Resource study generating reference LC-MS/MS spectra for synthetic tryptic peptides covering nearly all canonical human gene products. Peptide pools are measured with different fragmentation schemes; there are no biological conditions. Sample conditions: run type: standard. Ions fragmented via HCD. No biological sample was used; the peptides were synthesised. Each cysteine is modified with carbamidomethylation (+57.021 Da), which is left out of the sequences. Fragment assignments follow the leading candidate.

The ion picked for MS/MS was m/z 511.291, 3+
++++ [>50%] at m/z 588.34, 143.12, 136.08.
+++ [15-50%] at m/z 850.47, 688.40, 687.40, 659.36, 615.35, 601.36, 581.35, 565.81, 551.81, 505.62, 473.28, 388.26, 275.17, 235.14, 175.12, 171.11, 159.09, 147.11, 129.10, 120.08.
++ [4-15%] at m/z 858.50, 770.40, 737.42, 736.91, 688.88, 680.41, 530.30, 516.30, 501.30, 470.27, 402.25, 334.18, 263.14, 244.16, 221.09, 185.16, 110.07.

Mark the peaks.
175.12 = y1, 402.25 = y3, 473.28 = y4, 659.36 = y5, 530.30 = b8^2, 565.81 = b9^2, 615.35 = b10^2, 770.40 = y6-NH3, 581.35 = b5-NH3, 505.62 = precursor-NH3^3, 120.08 = immonium F, 159.09 = immonium W

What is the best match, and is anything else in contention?
RLTRAFQWAVQR - secure

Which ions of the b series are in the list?
b8, b9 and b10.

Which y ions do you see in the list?
y1, y3, y4 and y5.